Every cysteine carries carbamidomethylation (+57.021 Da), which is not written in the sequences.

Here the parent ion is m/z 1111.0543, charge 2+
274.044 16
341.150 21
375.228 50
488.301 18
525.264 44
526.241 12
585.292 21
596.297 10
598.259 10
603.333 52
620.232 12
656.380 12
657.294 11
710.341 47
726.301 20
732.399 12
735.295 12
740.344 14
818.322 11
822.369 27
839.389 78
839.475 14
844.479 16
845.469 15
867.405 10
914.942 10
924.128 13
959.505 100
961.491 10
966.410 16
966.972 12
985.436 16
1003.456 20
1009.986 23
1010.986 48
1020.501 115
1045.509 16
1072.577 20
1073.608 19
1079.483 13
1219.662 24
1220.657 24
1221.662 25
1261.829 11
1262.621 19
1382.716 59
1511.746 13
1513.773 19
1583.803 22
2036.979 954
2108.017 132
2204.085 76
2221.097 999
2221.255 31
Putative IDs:
#1 LAPNENAEYFIDLQDLVEK - 0.99
Monoisotopic mass: 2220.0950 Da
Cleavages seen: 12 of 18
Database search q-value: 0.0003
Protein match: Phosphatidylcholine-sterol acyltransferase (lcat, A0A8D0DI92)
Residues: 171-189
Neutral mass: 2220.094 Da
Marked peaks: y3 = 375.228; y4 = 488.301; b5 = 525.264; y5 = 603.333; b7 = 710.341; b8-NH3 = 822.369; b8 = 839.389; y7 = 844.479; y8 = 959.505; b9-NH3 = 985.436; y17-H2O²⁺ = 1009.986; y18-H2O²⁺ = 1045.509; y9 = 1072.577; y10 = 1219.662; y10 13C = 1220.657; y10 13C2 = 1221.662; b11 = 1262.621; y11 = 1382.716; y12 = 1511.746; y17 = 2036.979; y18 = 2108.017; prec = 2221.097

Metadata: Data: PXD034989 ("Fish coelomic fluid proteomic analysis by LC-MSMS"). The protease used was trypsin. Measurements were performed with timsTOF Pro as the instrument.